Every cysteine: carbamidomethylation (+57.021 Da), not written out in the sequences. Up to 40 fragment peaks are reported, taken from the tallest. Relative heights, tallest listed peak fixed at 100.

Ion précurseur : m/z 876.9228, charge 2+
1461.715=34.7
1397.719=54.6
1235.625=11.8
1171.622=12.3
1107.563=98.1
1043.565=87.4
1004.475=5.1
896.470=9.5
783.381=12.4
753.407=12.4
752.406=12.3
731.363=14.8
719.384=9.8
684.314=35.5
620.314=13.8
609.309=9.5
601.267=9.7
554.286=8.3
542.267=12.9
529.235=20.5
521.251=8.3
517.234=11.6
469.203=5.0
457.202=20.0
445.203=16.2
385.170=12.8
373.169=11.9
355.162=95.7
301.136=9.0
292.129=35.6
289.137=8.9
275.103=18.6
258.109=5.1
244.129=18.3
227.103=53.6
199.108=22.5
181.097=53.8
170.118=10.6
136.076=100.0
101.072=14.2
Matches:
  YQPEQPNLVYQM[Oxidation]AR: 0.99
Calculated mass: 1751.8301 Da
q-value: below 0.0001
Organism: Mus musculus
What each peak is: [(101.072, "immonium Q"), (136.076, "immonium Y"), (275.103, "b_2-NH3"), (292.129, "b_2"), (355.162, "int QPE"), (469.203, "int EQPN"), (521.251, "y_4"), (554.286, "y_9(2+)"), (620.314, "y_5-CH4SO"), (684.314, "y_5"), (719.384, "y_6-CH4SO"), (731.363, "y_12(2+)"), (783.381, "y_6"), (896.470, "y_7"), (1043.565, "y_9-CH4SO"), (1107.563, "y_9"), (1171.622, "y_10-CH4SO"), (1235.625, "y_10"), (1397.719, "y_12-CH4SO"), (1461.715, "y_12")]

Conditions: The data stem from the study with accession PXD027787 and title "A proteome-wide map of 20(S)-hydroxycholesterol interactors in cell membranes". Species: Mus musculus. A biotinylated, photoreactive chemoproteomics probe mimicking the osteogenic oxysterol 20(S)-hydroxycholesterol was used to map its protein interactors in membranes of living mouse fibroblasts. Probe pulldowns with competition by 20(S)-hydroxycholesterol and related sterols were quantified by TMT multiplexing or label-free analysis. Experimental condition: strain: NIH3T3; material: cell lysate; extract: biotinylated 20(S)-hydroxycholesterol probe pulldown. The digesting enzyme was trypsin. Fragmented using HCD.